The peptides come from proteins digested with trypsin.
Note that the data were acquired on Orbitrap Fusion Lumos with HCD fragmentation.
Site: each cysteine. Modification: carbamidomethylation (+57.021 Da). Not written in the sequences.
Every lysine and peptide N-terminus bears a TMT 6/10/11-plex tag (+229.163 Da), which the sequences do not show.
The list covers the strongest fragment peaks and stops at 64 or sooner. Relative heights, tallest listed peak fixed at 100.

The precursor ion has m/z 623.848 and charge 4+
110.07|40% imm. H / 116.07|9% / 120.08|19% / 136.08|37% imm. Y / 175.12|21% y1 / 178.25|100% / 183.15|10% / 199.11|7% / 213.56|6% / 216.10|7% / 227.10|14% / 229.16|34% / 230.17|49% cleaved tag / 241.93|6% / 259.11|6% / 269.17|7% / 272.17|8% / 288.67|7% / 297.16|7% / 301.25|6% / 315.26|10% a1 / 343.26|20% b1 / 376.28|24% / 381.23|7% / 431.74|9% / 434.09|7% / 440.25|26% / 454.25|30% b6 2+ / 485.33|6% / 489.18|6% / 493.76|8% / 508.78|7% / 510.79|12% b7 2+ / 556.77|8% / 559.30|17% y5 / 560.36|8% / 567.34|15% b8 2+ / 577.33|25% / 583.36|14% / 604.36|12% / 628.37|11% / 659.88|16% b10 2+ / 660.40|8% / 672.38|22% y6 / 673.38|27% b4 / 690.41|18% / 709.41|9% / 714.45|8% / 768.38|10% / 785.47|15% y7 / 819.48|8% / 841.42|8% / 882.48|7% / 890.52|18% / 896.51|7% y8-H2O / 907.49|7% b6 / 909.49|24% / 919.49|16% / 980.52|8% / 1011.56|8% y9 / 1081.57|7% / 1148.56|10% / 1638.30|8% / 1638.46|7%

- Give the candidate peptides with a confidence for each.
  IESNPHLLGQYPEILNQAAR 99%

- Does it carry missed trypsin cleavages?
  Zero missed sites.

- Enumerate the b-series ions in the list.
  b1, b4, b6, b7, b8 and b10.

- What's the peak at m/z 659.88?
  mz=659.88; ion=b10 2+; description=the first 10 residues (IESNPHLLGQ), charge 2+

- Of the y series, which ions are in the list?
  y1, y5, y6, y7 and y9.